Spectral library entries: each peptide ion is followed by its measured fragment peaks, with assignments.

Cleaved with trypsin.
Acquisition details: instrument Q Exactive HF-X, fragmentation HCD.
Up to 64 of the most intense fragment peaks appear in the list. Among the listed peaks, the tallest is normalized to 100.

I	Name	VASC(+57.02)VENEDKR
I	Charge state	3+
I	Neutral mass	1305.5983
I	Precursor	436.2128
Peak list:
105.068 Th / 31
110.073 Th / 25
112.052 Th / 30
115.089 Th / 37
129.104 Th / 47
133.045 Th / 26 imm(C(cam))
136.064 Th / 23
143.084 Th / 27
143.120 Th / 100 a2
147.115 Th / 13
171.116 Th / 66 b2
173.343 Th / 12
175.122 Th / 27 y1
182.342 Th / 11
189.818 Th / 12
213.036 Th / 15
217.176 Th / 25
217.196 Th / 24
220.077 Th / 15
223.226 Th / 11
248.074 Th / 57
256.133 Th / 20
300.947 Th / 53
301.099 Th / 13 int ASC(+57.02)-H2O
303.219 Th / 64 y2
309.808 Th / 12
319.112 Th / 13 int ASC(+57.02)
327.169 Th / 13
347.144 Th / 16 int SC(+57.02)V
419.224 Th / 21
419.278 Th / 21
445.230 Th / 19 y7(2+)
445.726 Th / 15
466.994 Th / 13
512.221 Th / 25
525.247 Th / 58 y8(2+)
551.261 Th / 15
568.760 Th / 79 y9(2+)
583.259 Th / 33
595.270 Th / 18 y10-H2O(2+)
604.282 Th / 49 y10(2+)
625.439 Th / 14
661.335 Th / 29 y5
790.386 Th / 62 y6
791.379 Th / 34
835.903 Th / 13
889.445 Th / 52 y7
998.735 Th / 14
Conf.: very strong, 99%

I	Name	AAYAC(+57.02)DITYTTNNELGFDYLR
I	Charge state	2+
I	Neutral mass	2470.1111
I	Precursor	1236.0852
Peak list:
133.088 Th / 45
136.078 Th / 76 imm(Y)
175.121 Th / 35 y1
177.115 Th / 13
232.078 Th / 11 int AC(+57.02)
235.111 Th / 12 int AY
243.127 Th / 10
261.127 Th / 13
276.068 Th / 27 int C(+57.02)D
287.154 Th / 12
288.207 Th / 17 y2
300.929 Th / 8
306.149 Th / 79 b3
331.178 Th / 12
347.106 Th / 38 int AC(+57.02)D
349.191 Th / 13 a4
375.214 Th / 10
377.186 Th / 51 b4
389.146 Th / 15
395.144 Th / 13 int YAC(+57.02)
419.234 Th / 10
451.273 Th / 54 y3
460.184 Th / 11
472.189 Th / 19
490.199 Th / 9
510.171 Th / 43 int YAC(+57.02)D
537.219 Th / 17 b5
543.227 Th / 18
552.253 Th / 8
561.240 Th / 14
566.301 Th / 36 y4
581.206 Th / 14
602.269 Th / 12
623.279 Th / 13
634.238 Th / 12 b6-H2O
652.247 Th / 50 b6
694.297 Th / 10
706.288 Th / 10
713.371 Th / 20 y5
720.312 Th / 10
724.304 Th / 8
737.338 Th / 19 a7
747.323 Th / 10 b7-H2O
765.332 Th / 26 b7
770.394 Th / 84 y6
848.369 Th / 23 b8-H2O
866.382 Th / 20 b8
883.481 Th / 42 y7
1011.438 Th / 15 b9-H2O
1012.526 Th / 19 y8
1029.461 Th / 10
1126.567 Th / 26 y9
1240.612 Th / 35 y10
1333.685 Th / 11
1341.662 Th / 57 y11
1425.690 Th / 11 y12-NH3
1426.716 Th / 43
1442.709 Th / 100 y12
1470.742 Th / 9
1588.745 Th / 9 y13-NH3
1605.775 Th / 61 y13
1689.802 Th / 10 y14-NH3
1706.827 Th / 69 y14
1819.919 Th / 16 y15
Conf.: very strong, 99%

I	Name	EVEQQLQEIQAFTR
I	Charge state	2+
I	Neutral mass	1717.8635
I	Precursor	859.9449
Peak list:
101.073 Th / 15 imm(Q)
102.057 Th / 13 a1
136.078 Th / 13
147.115 Th / 16
175.121 Th / 18 y1
183.115 Th / 17
201.126 Th / 35 a2
211.111 Th / 22 b2-H2O
215.105 Th / 23
216.101 Th / 11
229.121 Th / 21 b2
240.101 Th / 39 int EQ-H2O
242.153 Th / 11 int QL
246.185 Th / 15
257.128 Th / 20 int QQ
258.112 Th / 36 int EQ
276.170 Th / 30 y2
314.176 Th / 76
340.155 Th / 20 b3-H2O
353.186 Th / 11
357.181 Th / 13 int VEQ
358.165 Th / 12 b3
359.270 Th / 23
368.161 Th / 28 int EQQ-H2O
369.143 Th / 11
385.251 Th / 10
386.172 Th / 14 int EQQ
413.246 Th / 14
423.241 Th / 34 y3
468.214 Th / 13 b4-H2O
481.247 Th / 12
482.227 Th / 11
486.227 Th / 12 b4
494.280 Th / 49 y4
500.239 Th / 12
596.271 Th / 19 b5-H2O
597.323 Th / 9
613.331 Th / 11
614.328 Th / 25
615.335 Th / 27
622.339 Th / 63 y5
672.365 Th / 16 y11-H2O(2+)
702.425 Th / 12
709.360 Th / 16 b6-H2O
713.401 Th / 10
714.398 Th / 18
727.371 Th / 14 b6
732.444 Th / 10
735.425 Th / 45 y6
759.374 Th / 10
773.460 Th / 12
841.501 Th / 12
864.469 Th / 65 y7
959.565 Th / 36
961.554 Th / 10
975.505 Th / 15 y8-NH3
992.528 Th / 100 y8
1090.608 Th / 27
1105.614 Th / 83 y9
1216.648 Th / 12 y10-NH3
1218.669 Th / 11
1233.674 Th / 41 y10
1305.701 Th / 30
1361.734 Th / 12 y11
Conf.: strong, 90%

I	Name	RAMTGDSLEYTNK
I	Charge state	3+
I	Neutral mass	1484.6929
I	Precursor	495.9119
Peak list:
102.057 Th / 16 imm(E)
110.073 Th / 13
127.089 Th / 11
129.104 Th / 62 y1-H2O
130.088 Th / 16 y1-NH3
136.078 Th / 25 imm(Y)
141.104 Th / 9
147.115 Th / 24 y1
155.084 Th / 9
171.152 Th / 9
173.094 Th / 8 y3-NH3(2+)
173.131 Th / 11
175.124 Th / 9
199.183 Th / 10
201.126 Th / 100
215.142 Th / 44
216.138 Th / 8
226.122 Th / 11
229.121 Th / 14
237.126 Th / 9
243.137 Th / 24
244.133 Th / 6 y2-NH3
261.159 Th / 16 y2
329.199 Th / 12
359.192 Th / 7 b3
362.209 Th / 19 y3
393.707 Th / 8
403.193 Th / 10
428.272 Th / 8
460.236 Th / 10 b4
464.241 Th / 7
477.294 Th / 12
487.238 Th / 13
515.751 Th / 49
517.264 Th / 12 b5
525.274 Th / 30 y4
537.276 Th / 14
551.271 Th / 52
556.329 Th / 34
580.818 Th / 7
581.312 Th / 6
589.325 Th / 38
589.826 Th / 43
592.284 Th / 10
606.341 Th / 12
627.365 Th / 19
629.318 Th / 17
632.289 Th / 37 b6
634.341 Th / 10
636.308 Th / 13 y5-H2O
642.812 Th / 15
654.318 Th / 40 y5
687.343 Th / 10
701.311 Th / 20 b7-H2O
719.322 Th / 44 b7
724.419 Th / 16
733.358 Th / 8
749.377 Th / 55
763.338 Th / 7
781.444 Th / 14
832.408 Th / 9 b8
860.414 Th / 11
878.423 Th / 38
962.509 Th / 9
Conf.: very strong, 99%